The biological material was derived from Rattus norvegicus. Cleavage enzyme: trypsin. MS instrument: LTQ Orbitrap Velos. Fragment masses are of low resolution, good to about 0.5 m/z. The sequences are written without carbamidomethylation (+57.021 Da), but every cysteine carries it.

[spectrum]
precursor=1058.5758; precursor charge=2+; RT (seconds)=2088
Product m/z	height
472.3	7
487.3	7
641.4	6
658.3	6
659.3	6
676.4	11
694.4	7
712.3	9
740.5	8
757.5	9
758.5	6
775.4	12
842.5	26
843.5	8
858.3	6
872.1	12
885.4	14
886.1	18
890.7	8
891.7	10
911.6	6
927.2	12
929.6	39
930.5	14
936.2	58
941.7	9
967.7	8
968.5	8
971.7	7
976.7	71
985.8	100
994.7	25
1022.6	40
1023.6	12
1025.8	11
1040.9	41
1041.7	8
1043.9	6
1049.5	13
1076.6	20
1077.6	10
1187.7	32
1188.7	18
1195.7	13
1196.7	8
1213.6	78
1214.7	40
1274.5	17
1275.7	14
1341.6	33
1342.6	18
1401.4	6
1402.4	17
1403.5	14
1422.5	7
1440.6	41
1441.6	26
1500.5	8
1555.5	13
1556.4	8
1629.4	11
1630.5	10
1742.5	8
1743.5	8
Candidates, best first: {"FSVNLDVKHFSPEELKVK": "confident, 99%"}
Theoretical neutral mass: 2115.1364 Da | Share of listed intensity explained: 57% | Backbone bonds with an ion: 11 of 17 | Protein match: Alpha-crystallin B chain (Cryab, P23928) | Observed mass: 2115.137 Da | Residues the ladder does not order: F1-S2, V3-D6, P12-E13, V17-K18
Peak labels: [(1213.6, "y10"), (936.2, "b16(2+)"), (1440.6, "y12"), (1022.6, "b9-H2O"), (1214.7, "y10+i"), (929.6, "y8"), (1341.6, "y11"), (1187.7, "b10"), (842.5, "y7"), (1441.6, "y12+i"), (1076.6, "y9"), (1342.6, "y11+i"), (1188.7, "b10+i"), (1274.5, "b11"), (885.4, "b8-H2O"), (1275.7, "b11+i"), (930.5, "y8+i"), (1195.7, "y10-H2O"), (1049.5, "prec-H2O(2+)"), (872.1, "b15(2+)"), (775.4, "b7"), (676.4, "b6"), (1077.6, "y9+i"), (757.5, "b7-H2O"), (941.7, "y16(2+)"), (1500.5, "b13"), (1196.7, "y10-H2O+i"), (843.5, "y7+i"), (487.3, "y4"), (658.3, "b6-H2O"), (911.6, "y8-H2O")]